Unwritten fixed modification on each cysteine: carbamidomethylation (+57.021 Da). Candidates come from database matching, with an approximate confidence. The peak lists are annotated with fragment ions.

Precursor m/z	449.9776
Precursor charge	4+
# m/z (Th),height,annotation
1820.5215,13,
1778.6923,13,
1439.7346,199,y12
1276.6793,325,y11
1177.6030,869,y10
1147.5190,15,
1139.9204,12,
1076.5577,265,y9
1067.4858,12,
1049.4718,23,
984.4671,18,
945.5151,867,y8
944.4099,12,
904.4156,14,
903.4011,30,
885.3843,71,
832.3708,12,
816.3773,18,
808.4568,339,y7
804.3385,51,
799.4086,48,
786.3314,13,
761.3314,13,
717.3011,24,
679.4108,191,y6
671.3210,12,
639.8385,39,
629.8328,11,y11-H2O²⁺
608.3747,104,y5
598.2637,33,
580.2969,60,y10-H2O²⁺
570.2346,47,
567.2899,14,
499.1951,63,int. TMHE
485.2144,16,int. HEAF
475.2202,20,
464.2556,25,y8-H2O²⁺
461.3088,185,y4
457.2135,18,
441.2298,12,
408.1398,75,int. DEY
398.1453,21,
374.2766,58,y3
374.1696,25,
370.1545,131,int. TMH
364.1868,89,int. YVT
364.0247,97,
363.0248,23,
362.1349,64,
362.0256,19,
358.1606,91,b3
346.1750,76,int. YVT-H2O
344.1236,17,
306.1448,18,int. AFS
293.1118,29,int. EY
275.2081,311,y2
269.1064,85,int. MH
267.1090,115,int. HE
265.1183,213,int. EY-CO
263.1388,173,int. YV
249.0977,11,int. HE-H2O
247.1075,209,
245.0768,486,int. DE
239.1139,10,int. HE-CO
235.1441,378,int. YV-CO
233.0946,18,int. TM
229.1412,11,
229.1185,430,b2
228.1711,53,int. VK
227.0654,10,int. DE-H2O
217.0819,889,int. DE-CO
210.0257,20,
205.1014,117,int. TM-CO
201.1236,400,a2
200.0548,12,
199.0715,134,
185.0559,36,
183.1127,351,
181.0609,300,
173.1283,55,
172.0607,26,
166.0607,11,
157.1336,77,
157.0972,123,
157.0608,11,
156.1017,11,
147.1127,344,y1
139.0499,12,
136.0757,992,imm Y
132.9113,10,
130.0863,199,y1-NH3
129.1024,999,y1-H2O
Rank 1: LDEYVTMHEAFSVKK (almost certain, 99%)
Modified residues: none | Monoisotopic mass: 1795.8815 Da | Precursor mass error: -0.1 ppm | Intensity explained: 82% | Protein match: Uncharacterized protein (NVIE_027300, A0A060HVE3) | Organism: Nitrososphaera viennensis | Precursor neutral mass: 1795.881 Da

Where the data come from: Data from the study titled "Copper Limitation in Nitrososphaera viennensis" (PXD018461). Sample species: Nitrososphaera viennensis EN76. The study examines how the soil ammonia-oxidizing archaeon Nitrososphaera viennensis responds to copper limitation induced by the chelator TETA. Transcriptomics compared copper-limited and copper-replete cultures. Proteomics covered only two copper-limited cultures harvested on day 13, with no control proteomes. Conditions of this sample: strain: EN76; material: cells; treatment: copper limitation (TETA chelator); time: 13 days; extract: TRIzol protein extract. Enzyme used for proteolysis: trypsin. Measured on Q Exactive Plus. Fragments with a clear isotope pattern were recalculated as singly charged ions.